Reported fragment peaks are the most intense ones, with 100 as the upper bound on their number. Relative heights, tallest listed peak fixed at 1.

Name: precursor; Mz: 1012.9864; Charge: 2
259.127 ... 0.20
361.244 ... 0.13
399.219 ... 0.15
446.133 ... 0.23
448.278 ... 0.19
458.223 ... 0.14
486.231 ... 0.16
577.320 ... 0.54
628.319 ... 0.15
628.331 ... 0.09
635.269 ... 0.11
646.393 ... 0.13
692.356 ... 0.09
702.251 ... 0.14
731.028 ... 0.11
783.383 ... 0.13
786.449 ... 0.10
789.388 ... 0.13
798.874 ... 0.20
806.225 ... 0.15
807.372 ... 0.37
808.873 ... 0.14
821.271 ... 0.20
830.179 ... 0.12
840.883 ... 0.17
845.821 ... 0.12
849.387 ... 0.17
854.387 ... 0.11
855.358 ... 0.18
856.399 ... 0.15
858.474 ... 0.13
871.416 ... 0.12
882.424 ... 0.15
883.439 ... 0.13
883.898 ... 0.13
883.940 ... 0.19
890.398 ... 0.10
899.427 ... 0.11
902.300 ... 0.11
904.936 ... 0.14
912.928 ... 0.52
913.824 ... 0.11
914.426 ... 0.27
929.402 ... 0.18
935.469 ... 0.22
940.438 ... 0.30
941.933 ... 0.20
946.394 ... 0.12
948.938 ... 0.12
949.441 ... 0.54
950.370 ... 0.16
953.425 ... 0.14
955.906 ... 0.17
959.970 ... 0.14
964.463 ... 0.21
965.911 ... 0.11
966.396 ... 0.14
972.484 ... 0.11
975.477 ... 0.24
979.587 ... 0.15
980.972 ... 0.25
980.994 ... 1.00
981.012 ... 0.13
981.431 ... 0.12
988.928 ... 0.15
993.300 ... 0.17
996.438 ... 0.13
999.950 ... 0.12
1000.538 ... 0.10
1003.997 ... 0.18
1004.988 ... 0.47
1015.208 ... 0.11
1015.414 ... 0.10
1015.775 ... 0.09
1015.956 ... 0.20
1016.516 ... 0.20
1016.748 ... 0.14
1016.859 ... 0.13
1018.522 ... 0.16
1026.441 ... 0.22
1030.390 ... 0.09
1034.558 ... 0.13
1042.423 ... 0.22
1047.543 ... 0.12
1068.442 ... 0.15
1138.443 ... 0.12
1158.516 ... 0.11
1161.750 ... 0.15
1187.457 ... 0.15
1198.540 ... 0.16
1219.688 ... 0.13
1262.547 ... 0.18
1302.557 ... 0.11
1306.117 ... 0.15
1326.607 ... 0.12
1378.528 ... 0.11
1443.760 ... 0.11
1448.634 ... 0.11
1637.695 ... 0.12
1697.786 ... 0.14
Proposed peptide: SLKELQEM[+15.9949]DKDDESLTK
Estimated confidence: 0.99
Mods: oxidation on M8
Molecular formula: C83H141N21O35S
Theoretical neutral mass: 2023.9620 Da
Precursor mass error: -1.8 ppm
Share of listed intensity explained: 21%
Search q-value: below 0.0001
Source protein: Rho GDP-dissociation inhibitor 2 (Arhgdib, Q61599)
Organism: Mus musculus
Measured neutral mass: 2023.958 Da
Residues the ladder does not order: S1-L2, K3-M8, L15-K17
Fragment ions: 361.244 -> y3, 448.278 -> y4, 577.320 -> y5, 692.356 -> y6, 807.372 -> y7, 935.469 -> y8, 912.928 -> y15(2+), 975.477 -> b8, 1448.634 -> b12, 980.994 -> precursor-CH4SO(2+), 1003.997 -> precursor-H2O(2+)

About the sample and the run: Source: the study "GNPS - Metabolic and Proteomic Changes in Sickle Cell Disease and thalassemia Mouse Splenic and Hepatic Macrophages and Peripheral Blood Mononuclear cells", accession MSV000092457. The sample originates from Mus musculus. The study asks how macrophage metabolism and proteome are reprogrammed in two mouse models of beta-globin disorders: Berkeley sickle cell mice (Berk-ss) and beta-thalassemia mice (Hbbth3/+). Both are compared with background C57BL6/J mice. Spleen macrophages, liver macrophages and peripheral blood mononuclear cells were profiled by metabolomics and proteomics. Sample details: material: spleen macrophages; health: beta-thalassemia; genotype: Hbbth3/+ (heterozygous beta1/beta2 globin deletion). Proteolysis: trypsin. Which instrument? timsTOF Pro 2.